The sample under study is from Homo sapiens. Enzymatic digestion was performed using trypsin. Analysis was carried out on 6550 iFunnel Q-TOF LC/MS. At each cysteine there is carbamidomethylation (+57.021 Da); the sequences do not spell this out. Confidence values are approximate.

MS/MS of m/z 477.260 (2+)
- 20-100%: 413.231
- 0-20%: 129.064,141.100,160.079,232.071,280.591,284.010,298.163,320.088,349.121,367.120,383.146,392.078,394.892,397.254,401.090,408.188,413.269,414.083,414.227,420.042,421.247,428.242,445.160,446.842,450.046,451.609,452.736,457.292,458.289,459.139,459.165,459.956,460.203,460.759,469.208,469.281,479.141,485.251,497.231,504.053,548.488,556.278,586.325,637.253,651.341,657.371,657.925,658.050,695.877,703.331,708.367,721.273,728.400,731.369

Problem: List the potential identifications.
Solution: GAPAAEPGKR, probability 0.95

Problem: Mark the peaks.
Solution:
ion	m/z
y4	457.292
y5	586.325
y6	657.371
y7	728.400
y8^2	413.231
b2	129.064
b6	497.231